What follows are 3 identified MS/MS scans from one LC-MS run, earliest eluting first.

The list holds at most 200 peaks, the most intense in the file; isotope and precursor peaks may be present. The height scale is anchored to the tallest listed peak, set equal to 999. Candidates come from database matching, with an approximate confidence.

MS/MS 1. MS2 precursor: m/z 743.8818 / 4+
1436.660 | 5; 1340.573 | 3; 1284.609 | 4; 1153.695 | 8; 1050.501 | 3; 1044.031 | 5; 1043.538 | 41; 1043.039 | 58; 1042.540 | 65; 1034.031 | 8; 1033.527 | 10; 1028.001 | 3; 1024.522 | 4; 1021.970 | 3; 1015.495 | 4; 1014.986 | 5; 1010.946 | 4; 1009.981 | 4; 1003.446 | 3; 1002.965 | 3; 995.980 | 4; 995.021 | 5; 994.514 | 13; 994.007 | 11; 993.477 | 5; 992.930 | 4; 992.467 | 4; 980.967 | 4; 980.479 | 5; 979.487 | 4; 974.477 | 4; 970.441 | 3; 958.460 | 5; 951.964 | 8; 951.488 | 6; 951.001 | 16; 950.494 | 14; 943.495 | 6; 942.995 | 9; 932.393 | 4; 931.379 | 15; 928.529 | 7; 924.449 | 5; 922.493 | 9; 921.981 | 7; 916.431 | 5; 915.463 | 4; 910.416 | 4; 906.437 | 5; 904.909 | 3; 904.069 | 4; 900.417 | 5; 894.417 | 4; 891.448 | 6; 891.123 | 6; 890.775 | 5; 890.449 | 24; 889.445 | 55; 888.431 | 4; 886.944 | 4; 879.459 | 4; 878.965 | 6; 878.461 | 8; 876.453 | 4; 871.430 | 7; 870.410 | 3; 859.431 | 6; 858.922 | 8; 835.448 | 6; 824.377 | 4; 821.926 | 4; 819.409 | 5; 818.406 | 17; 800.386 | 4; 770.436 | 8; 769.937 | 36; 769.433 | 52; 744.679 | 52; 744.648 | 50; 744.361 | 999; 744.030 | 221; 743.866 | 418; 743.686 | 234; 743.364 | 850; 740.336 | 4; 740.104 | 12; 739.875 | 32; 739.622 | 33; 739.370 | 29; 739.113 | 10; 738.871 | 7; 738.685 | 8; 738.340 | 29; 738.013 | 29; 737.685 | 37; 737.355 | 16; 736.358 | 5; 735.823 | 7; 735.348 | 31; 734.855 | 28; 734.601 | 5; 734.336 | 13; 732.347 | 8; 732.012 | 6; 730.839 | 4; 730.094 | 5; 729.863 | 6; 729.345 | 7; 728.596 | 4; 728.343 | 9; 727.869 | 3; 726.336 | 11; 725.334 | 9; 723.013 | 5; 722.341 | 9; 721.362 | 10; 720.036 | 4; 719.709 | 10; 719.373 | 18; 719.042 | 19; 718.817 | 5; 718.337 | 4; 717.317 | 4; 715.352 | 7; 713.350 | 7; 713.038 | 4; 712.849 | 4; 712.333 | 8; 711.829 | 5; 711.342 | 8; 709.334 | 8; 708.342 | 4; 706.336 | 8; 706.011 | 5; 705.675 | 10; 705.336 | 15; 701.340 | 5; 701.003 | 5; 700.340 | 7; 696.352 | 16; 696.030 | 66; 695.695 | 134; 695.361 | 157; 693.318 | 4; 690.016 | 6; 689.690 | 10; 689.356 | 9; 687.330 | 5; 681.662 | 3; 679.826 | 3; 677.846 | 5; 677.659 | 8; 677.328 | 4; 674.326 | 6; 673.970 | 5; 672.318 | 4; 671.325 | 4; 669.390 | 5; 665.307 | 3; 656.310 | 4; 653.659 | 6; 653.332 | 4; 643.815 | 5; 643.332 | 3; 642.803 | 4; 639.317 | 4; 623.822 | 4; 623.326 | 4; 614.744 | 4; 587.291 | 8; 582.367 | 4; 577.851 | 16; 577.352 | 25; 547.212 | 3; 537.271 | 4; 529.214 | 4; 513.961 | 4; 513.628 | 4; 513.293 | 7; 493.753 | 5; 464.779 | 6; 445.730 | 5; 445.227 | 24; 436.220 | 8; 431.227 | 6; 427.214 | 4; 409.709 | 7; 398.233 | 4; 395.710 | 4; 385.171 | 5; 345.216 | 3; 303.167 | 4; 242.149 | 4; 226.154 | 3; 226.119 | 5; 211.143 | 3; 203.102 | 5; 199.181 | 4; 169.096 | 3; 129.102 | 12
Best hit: SSKPSMSLAPSGSSMPTADPKPPASLKSTK, 90%
Molecular formula: C126H214N34O44S2
Error: -0.5 ppm
Cleavages seen: 10 of 29
Matched peaks:
  129.102 y1-H2O
  169.096 internal AP
  226.154 internal KP
  303.167 b3
  385.171 internal PTAD
  409.709 b8^2
  436.220 b9-H2O^2
  445.227 b9^2
  445.730 b9^2 isotope
  464.779 y9^2
  493.753 b10^2
  513.293 y15^3
  513.628 y15^3 isotope
  513.961 y15^3 2nd isotope
  537.271 b11^2
  577.352 y11^2
  577.851 y11^2 isotope
  643.815 b14-H2O^2
  695.361 y21^3
  695.695 y21^3 isotope
  696.030 y21^3 2nd isotope
  709.334 b15-H2O^2
  718.337 b15^2
  719.042 y22^3
  719.373 y22^3 isotope
  719.709 y22^3 2nd isotope
  739.370 parent-H2O^4
  739.622 parent-NH3^4
  739.875 parent-NH3^4 isotope
  769.433 y15^2
  769.937 y15^2 isotope
  770.436 y15^2 2nd isotope
  818.406 b8
  819.409 b8 isotope
  871.430 b9-H2O
  878.461 y17^2
  878.965 y17^2 isotope
  889.445 b9
  890.449 b9 isotope
  891.448 b9 2nd isotope
  910.416 b19^2
  921.981 y18^2
  950.494 y19^2
  951.001 y19^2 isotope
  994.007 y20^2
  994.514 y20^2 isotope
  995.021 y20^2 2nd isotope
  1033.527 y21-H2O^2
  1034.031 y21-H2O^2 isotope
  1042.540 y21^2
  1043.039 y21^2 isotope
  1043.538 y21^2 2nd isotope
  1044.031 y21^2 3rd isotope
  1153.695 y11

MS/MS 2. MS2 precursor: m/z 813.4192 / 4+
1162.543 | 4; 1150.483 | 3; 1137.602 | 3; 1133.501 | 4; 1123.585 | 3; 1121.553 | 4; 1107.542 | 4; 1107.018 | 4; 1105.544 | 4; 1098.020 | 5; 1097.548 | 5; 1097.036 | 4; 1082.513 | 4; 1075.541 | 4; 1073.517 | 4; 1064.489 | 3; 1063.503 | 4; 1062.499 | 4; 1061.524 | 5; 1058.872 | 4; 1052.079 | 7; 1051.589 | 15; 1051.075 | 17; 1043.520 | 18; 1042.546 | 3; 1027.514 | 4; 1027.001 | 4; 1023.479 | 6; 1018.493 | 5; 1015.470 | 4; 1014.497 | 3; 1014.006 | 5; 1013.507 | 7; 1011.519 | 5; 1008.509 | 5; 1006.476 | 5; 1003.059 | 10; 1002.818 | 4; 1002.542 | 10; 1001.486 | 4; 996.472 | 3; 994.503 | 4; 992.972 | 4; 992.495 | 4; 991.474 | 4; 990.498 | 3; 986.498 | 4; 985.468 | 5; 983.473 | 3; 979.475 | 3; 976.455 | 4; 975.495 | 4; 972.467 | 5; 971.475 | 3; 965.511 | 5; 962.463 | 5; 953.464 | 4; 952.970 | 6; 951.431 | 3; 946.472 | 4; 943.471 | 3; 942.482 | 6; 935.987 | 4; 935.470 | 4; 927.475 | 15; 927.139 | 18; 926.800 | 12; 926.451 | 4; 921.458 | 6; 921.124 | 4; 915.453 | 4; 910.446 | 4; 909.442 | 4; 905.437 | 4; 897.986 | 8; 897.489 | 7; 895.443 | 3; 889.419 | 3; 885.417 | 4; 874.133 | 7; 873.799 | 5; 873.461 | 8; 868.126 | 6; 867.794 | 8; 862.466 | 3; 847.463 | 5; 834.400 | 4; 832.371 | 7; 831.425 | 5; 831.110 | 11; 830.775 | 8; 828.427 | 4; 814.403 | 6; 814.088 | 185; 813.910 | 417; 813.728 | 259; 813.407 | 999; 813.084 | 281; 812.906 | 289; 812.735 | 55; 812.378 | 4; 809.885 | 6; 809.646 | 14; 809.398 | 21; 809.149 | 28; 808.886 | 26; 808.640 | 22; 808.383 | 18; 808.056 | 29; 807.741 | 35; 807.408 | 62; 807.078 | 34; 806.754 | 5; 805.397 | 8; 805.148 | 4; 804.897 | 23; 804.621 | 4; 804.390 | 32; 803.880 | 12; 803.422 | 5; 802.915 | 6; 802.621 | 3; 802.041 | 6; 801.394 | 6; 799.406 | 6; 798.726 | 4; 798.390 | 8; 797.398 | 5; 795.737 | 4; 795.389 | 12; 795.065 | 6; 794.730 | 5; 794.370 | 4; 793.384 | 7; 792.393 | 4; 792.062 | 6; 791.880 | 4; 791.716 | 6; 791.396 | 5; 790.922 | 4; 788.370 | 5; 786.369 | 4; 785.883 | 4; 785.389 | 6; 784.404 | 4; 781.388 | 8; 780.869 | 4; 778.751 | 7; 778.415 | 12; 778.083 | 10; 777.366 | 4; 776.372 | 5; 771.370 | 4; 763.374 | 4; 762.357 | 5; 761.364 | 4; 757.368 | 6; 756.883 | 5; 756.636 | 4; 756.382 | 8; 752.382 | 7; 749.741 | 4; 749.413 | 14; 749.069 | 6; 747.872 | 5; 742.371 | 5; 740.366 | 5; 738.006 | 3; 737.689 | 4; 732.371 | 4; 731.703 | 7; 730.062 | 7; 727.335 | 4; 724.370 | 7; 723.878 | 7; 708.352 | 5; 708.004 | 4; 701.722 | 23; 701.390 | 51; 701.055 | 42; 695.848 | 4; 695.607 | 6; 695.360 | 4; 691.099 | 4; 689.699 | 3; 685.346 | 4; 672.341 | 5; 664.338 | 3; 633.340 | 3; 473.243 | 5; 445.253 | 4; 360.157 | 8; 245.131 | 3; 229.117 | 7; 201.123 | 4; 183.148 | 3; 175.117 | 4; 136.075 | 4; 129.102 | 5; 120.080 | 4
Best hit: VEMIC[+57.0215]QASSGSPPITNSLIGKDGQVHLQQR, 90%
Molecular formula: C136H228N42O46S2
Error: +7.5 ppm
Cleavages seen: 16 of 29
Matched peaks:
  175.117 y1
  201.123 a2
  229.117 b2
  360.157 b3
  473.243 b4
  633.340 y11^2
  664.338 y5-NH3
  701.055 y19^3
  701.390 y19^3 isotope
  701.722 y19^3 2nd isotope
  730.062 y20^3
  749.069 y21^3
  756.382 y28^4
  756.636 y28^4 isotope
  756.883 y28^4 2nd isotope
  778.083 y22^3
  778.415 y22^3 isotope
  778.751 y22^3 2nd isotope
  807.078 y23^3
  807.408 y23^3 isotope
  807.741 y23^3 2nd isotope
  809.149 parent-NH3^4
  809.398 parent-NH3^4 isotope
  809.646 parent-NH3^4 2nd isotope
  813.407 parent^4
  830.775 y24^3
  831.110 y24^3 isotope
  832.371 b7
  873.461 y25^3
  873.799 y25^3 isotope
  874.133 y25^3 2nd isotope
  897.489 y16^2
  897.986 y16^2 isotope
  926.800 y26^3
  927.139 y26^3 isotope
  927.475 y26^3 2nd isotope
  965.511 y8
  983.473 b28^3
  1002.542 y18^2
  1042.546 y19-NH3^2
  1051.075 y19^2
  1150.483 b11

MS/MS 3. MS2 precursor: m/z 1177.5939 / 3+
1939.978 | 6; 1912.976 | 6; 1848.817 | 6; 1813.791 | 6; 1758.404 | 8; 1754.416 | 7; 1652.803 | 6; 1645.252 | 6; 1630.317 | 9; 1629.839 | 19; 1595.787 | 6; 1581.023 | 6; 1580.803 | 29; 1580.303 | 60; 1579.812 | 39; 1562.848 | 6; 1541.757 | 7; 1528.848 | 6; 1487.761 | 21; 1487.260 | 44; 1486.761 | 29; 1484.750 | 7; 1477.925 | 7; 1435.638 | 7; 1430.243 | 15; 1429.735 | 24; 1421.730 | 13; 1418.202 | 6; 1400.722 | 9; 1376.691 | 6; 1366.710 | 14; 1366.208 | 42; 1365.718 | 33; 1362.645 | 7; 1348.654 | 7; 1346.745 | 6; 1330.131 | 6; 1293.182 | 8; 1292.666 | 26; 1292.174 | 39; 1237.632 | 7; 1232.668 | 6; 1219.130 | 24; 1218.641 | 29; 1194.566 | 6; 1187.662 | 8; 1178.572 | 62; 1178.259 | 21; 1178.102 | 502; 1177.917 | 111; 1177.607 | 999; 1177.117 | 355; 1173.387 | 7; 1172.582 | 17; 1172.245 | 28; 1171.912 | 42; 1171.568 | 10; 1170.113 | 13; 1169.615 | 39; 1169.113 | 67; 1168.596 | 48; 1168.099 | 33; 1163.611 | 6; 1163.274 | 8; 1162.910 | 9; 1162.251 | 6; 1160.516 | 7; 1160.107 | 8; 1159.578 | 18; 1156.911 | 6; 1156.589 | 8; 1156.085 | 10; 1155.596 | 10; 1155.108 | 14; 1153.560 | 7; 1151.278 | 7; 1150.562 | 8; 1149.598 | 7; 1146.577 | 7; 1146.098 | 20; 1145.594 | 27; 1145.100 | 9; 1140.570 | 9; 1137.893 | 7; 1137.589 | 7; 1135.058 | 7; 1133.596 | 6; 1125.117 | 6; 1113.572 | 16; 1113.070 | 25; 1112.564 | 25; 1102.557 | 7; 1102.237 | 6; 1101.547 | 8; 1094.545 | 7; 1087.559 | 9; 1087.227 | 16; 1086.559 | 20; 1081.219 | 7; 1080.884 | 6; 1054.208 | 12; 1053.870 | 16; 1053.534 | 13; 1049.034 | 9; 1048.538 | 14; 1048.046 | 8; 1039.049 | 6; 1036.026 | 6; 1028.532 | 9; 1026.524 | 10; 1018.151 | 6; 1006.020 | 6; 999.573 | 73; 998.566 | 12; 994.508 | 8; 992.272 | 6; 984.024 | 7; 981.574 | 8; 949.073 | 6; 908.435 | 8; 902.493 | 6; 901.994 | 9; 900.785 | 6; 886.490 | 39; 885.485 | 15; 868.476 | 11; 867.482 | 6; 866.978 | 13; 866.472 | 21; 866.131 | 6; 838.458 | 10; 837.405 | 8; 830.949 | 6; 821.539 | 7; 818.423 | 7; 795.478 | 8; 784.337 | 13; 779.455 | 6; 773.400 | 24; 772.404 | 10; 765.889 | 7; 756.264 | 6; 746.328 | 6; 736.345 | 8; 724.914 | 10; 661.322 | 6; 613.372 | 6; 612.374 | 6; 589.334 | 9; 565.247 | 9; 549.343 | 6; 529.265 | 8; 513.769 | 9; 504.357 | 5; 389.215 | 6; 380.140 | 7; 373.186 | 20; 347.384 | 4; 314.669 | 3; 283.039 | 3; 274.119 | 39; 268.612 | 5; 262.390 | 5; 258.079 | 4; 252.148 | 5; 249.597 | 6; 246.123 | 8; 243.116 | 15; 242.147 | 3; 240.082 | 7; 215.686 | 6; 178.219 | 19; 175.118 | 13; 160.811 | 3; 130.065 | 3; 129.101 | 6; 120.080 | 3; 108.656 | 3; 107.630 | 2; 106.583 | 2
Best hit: SWVWNQFFVIEEYAGPEPVLIGKLHSDVDR, 99%
Molecular formula: C166H240N40O46
Error: -2.0 ppm
Cleavages seen: 16 of 29
Matched peaks:
  120.080 imm F
  175.118 y1
  246.123 a2
  274.119 b2
  373.186 b3
  389.215 y3
  513.769 y9^2
  724.914 y13^2
  784.337 b6-NH3
  866.472 y16^2
  866.978 y16^2 isotope
  867.482 y16^2 2nd isotope
  901.994 y17^2
  902.493 y17^2 isotope
  1026.524 y9
  1048.046 y19^2
  1053.534 y27^3
  1053.870 y27^3 isotope
  1054.208 y27^3 2nd isotope
  1086.559 y28^3
  1112.564 y20^2
  1113.070 y20^2 isotope
  1113.572 y20^2 2nd isotope
  1160.107 y21-H2O^2
  1169.113 y21^2
  1169.615 y21^2 isotope
  1170.113 y21^2 2nd isotope
  1171.912 parent-NH3^3
  1172.245 parent-NH3^3 isotope
  1172.582 parent-NH3^3 2nd isotope
  1194.566 b9
  1218.641 y22^2
  1292.174 y23^2
  1292.666 y23^2 isotope
  1365.718 y24^2
  1429.735 y25^2
  1430.243 y25^2 isotope
  1486.761 y26^2
  1487.260 y26^2 isotope
  1487.761 y26^2 2nd isotope
  1579.812 y27^2
  1580.303 y27^2 isotope
  1580.803 y27^2 2nd isotope

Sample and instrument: Sample conditions: run type: standard. Fragmented by HCD. The peptides are synthetic standards.